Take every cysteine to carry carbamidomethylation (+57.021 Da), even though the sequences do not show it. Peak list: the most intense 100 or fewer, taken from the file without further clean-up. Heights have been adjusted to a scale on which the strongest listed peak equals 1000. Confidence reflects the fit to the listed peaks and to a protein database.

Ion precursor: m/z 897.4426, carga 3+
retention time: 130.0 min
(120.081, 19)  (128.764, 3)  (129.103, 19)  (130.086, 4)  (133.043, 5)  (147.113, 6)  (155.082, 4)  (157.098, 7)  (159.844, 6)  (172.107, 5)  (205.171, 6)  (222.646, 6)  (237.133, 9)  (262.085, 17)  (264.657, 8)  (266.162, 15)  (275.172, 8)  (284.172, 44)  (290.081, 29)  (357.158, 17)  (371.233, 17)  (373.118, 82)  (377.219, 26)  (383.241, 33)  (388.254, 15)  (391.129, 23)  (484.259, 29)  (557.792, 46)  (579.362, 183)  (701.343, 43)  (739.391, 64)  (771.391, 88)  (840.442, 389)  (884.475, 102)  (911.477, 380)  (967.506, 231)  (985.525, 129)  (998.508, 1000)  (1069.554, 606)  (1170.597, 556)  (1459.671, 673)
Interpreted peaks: 120.081: imm F; 129.103: y(1)-H2O; 130.086: y(1)-NH3; 133.043: imm C(cam); 147.113: y(1); 172.107: b(1); 237.133: internal VH; 262.085: internal TC; 266.162: y(2)-H2O; 284.172: y(2); 290.081: internal CE; 357.158: internal CPV; 373.118: internal CET-H2O; 383.241: y(3); 391.129: internal CET; 484.259: b(8)-H2O 2+; 557.792: b(9)-H2O 2+; 579.362: y(5); 739.391: y(6); 771.391: b(6); 840.442: y(7); 884.475: b(7); 911.477: y(8); 967.506: b(8)-H2O; 985.525: b(8); 998.508: y(9); 1069.554: y(10); 1170.597: y(11); 1459.671: y(13)
Putative IDs:
* [Carbamyl]-KIEDELITFVCETASATCPVVHK (prob. 0.85)
Formula: C116H188N30O39S2
Monoisotopic mass: 2689.3091 Da
Precursor mass error: -1.2 ppm
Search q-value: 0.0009
Source protein: Collagen alpha-1(XIV) chain (COL14A1, Q05707)
Residues: 1200-1222
Species: Homo sapiens
Measured neutral mass: 2689.306 Da
Order not fixed by the main ion series: I2-L6, F9-V10, C11-E12, P19-V20

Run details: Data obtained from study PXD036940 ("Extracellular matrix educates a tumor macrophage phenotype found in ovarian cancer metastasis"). The sample was obtained from Homo sapiens. Conditions of this sample: clinical group: ovarian cancer metastasis; extract: ECM enrichment, urea solubilization, trypsin digest. The peptides come from proteins digested with trypsin. Recorded on Q Exactive.